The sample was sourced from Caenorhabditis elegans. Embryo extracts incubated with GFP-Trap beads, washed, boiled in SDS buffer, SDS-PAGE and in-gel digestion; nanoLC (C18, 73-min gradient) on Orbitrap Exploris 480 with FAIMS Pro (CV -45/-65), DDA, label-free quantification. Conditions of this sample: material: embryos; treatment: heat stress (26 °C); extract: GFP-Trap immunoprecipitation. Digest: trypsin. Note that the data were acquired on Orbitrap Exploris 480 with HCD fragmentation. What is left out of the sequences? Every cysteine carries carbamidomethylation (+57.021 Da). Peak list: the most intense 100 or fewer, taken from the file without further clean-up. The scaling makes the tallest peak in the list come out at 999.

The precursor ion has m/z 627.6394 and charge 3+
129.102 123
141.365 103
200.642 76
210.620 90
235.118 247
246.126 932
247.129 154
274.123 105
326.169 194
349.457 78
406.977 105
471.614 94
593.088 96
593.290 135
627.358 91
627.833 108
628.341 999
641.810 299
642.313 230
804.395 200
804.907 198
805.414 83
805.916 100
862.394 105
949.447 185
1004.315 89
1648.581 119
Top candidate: CIPIDPHVSPNTVM[Oxidation]ER (prob. 90%)
PTMs: oxidation on M14; Elemental formula: C79H129N23O26S2; Error: +2.3 ppm; Matched intensity: 52%; Bonds covered: 5 of 15; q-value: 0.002; Source protein: Laminin subunit beta-1 (lam-1, O44565); Protein positions: 284-299; Organism: Caenorhabditis elegans; Observed mass: 1879.896 Da
Labelled peaks: 246.126 a2, 641.810 y11(2+), 235.118 internal-PH, 642.313 y11(2+) M+1, 804.395 y14(2+), 326.169 internal-PID, 949.447 y8, 247.129 a2 M+1, 593.290 y10(2+), 862.394 y7, 274.123 b2